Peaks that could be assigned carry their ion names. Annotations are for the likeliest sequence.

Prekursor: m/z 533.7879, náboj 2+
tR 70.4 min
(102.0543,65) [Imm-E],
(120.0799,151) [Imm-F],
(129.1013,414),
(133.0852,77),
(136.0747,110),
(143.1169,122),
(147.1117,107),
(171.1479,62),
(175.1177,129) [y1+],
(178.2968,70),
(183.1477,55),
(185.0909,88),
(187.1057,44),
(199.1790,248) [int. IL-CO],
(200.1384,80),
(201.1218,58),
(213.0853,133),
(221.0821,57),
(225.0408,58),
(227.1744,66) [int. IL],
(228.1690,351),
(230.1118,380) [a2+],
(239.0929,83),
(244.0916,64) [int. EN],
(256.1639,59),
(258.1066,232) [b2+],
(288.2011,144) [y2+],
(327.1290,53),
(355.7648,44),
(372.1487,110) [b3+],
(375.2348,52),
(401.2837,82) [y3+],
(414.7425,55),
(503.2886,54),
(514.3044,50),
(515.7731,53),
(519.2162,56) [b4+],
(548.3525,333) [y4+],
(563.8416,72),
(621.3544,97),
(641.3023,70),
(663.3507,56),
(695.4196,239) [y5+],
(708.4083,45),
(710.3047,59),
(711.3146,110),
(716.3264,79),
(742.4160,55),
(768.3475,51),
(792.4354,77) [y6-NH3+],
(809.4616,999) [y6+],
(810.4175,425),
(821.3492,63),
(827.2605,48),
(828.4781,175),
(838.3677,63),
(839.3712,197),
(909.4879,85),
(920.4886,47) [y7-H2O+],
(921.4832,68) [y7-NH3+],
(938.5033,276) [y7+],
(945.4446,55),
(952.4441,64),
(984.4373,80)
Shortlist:
#1 [Carbamidomethyl]-AENFFILR - strong
Modifications: carbamidomethylation on the N-terminus
Chemical formula: C50H75N13O13
Monoisotopic mass: 1065.5607 Da
Explained intensity: 46%
Cleavages seen: 7 of 7
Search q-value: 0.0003
Taxon: Homo sapiens
Observed mass: 1065.561 Da
Order not fixed by the main ion series: none

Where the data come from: This sample is of Homo sapiens origin. The enzyme used for digestion was trypsin. The mass spectrometer used was Orbitrap Fusion Lumos, with HCD as the fragmentation method.